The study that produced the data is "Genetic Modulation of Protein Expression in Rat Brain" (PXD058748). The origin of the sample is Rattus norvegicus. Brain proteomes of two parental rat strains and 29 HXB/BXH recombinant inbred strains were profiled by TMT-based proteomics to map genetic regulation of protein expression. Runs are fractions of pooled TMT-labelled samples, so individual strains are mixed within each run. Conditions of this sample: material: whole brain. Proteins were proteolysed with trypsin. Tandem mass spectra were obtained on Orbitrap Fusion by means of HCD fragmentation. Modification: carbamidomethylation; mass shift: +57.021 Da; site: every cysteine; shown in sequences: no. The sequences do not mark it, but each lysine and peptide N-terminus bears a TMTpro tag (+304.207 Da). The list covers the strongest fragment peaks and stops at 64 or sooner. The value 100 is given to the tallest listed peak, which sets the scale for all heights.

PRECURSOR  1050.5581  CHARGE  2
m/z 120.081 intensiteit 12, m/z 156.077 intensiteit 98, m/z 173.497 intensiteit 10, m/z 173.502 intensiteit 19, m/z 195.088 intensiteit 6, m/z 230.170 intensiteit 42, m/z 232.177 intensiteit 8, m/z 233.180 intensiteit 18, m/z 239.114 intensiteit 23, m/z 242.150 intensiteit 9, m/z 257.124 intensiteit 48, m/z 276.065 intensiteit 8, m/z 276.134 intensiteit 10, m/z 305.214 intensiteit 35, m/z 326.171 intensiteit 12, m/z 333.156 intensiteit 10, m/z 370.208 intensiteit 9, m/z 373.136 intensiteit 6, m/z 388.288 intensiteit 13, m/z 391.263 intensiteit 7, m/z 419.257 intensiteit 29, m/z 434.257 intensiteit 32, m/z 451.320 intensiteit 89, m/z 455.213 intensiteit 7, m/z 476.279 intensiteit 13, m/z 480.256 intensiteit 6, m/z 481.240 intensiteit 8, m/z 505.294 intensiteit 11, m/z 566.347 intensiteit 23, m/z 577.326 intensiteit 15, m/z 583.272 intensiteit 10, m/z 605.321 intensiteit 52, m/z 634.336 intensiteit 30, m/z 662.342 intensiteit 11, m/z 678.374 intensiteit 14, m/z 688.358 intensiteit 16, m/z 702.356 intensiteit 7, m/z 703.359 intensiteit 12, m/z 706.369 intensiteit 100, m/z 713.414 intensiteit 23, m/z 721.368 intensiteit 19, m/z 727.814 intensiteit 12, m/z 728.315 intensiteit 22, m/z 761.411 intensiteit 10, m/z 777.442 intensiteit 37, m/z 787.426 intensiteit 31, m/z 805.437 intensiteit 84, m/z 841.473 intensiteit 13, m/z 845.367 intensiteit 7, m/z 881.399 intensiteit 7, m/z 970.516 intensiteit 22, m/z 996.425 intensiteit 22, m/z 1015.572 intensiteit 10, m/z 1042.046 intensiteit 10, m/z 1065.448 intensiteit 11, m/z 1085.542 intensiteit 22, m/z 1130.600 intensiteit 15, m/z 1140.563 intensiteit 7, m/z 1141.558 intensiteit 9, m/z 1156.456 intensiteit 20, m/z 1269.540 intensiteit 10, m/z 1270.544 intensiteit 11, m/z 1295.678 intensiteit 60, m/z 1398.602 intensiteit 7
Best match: NGETVPIDEQFDK
Chance of being right: 99%
Elemental formula: C80[13C]14H148N18[15N]4O31 | Mass error: -0.7 ppm | Matched intensity: 56% | Cleavages seen: 11 of 12 | Protein match: Kinesin-1 heavy chain (Kif5b, Q2PQA9) | Residues: 370-382
Peak labels:
* 706.369 = b4
* 451.320 = y1
* 805.437 = b5
* 1295.678 = y8
* 605.321 = b3
* 777.442 = a5
* 305.214 = tag ion
* 787.426 = b5-H2O
* 419.257 = b1
* 713.414 = y3
* 566.347 = y2
* 1085.542 = y6
* 970.516 = y5
* 688.358 = b4-H2O
* 1130.600 = b8
* 577.326 = a3
* 678.374 = a4
* 476.279 = b2
* 841.473 = y4
* 326.171 = int PID
* 120.081 = imm F
* 1042.046 = p-NH3^2
* 583.272 = int PIDEQ
* 276.134 = int QF
* 1015.572 = b7
* 391.263 = a1
* 455.213 = int PIDE
* 373.136 = int DEQ